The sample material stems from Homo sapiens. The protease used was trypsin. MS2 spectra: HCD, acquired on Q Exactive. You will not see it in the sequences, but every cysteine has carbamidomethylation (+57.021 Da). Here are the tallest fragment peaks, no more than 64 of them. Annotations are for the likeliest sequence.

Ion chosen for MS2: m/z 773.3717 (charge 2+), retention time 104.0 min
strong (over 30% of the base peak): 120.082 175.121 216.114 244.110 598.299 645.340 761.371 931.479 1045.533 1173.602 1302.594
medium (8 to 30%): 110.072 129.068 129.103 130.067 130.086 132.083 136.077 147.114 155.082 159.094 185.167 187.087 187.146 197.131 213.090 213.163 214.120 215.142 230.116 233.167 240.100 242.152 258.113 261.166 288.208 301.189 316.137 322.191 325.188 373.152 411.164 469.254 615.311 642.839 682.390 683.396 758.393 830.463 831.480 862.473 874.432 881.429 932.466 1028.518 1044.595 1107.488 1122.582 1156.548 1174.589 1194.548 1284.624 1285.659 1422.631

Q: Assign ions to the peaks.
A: 175.121 -> y1; 322.191 -> y2; 469.254 -> y3; 598.299 -> y4; 761.371 -> y5; 874.432 -> y6; 931.479 -> y7; 1045.533 -> y8; 1302.594 -> y10; 244.110 -> b2; 373.152 -> b3; 1156.548 -> y9-NH3; 1284.624 -> y10-H2O; 216.114 -> a2; 120.082 -> immonium F; 136.077 -> immonium Y; 159.094 -> immonium W

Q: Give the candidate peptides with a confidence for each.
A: {"GWEQNGLYEFFR": "99%"}

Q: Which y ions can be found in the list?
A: y1, y2, y3, y4, y5, y6, y7, y8 and y10.